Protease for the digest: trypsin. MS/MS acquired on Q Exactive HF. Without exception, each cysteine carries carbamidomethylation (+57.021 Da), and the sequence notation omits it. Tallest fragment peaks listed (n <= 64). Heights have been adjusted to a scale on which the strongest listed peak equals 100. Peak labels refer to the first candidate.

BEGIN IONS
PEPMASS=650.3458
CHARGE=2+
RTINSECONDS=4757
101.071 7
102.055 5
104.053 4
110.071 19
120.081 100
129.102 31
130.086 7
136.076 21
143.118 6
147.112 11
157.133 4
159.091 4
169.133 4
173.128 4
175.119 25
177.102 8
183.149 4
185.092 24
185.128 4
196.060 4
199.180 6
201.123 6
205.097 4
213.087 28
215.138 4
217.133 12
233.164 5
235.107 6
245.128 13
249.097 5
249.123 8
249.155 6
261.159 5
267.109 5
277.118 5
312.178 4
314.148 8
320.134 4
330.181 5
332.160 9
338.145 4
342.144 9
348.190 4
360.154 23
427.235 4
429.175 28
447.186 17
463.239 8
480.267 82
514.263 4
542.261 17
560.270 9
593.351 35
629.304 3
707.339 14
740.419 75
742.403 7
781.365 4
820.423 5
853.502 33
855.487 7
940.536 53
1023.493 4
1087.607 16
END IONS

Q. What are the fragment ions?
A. 175.119 is y1, 312.178 is y2, 480.267 is y4, 593.351 is y5, 740.419 is y6, 853.502 is y7, 940.536 is y8, 1087.607 is y9, 213.087 is b2, 360.154 is b3, 447.186 is b4, 560.270 is b5, 707.339 is b6, 820.423 is b7, 463.239 is y4-17, 342.144 is b3-18, 429.175 is b4-18, 542.261 is b5-18, 185.092 is a2, 332.160 is a3, 173.128 is internal-SL-28, 201.123 is internal-SL, 217.133 is internal-PF-28, 233.164 is internal-LF-28, 235.107 is internal-FS, 245.128 is internal-PF, 261.159 is internal-LF, 330.181 is internal-FSL-18, 348.190 is internal-FSL, 110.071 is imm(H), 120.081 is imm(F)

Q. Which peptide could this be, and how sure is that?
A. {"DPFSLFIPAHR": "secure"}

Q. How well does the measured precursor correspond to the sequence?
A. The theoretical value, m/z 650.3459, yields a relative error of -0.1 ppm.